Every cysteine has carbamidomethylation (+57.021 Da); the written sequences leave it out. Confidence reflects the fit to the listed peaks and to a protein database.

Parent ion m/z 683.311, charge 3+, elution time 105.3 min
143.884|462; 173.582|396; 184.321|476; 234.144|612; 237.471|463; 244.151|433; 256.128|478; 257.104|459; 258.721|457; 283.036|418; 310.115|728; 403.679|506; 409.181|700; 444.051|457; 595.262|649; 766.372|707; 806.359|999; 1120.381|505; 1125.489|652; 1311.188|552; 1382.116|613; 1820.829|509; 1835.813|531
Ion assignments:
ion	m/z
y2	234.144
b3	310.115
b7-H2O^2	403.679
b4	409.181
b5	595.262
b7-H2O	806.359
y9	1125.489
y15-H2O	1835.813
Assignment: HGDVWQTVCDTDWTLSK
Chance of being right: 0.90
Competing matches: nothing close
Modified residues: only the fixed ones; Chemical formula: C89H130N24O30S; Explained intensity: 42%; Bond coverage: 5 of 16; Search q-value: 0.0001; Order taken from the database: H1-D3, Q6-V8, C9-L15, S16-K17

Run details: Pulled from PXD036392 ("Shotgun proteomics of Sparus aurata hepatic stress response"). The biological material was derived from Sparus aurata. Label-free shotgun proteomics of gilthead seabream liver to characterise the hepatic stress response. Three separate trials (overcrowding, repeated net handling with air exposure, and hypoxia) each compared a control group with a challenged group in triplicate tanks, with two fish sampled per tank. Sample details: material: liver; trial: net handling; time: 45 days. Proteins were subjected to digestion with trypsin. These spectra were measured on Q Exactive.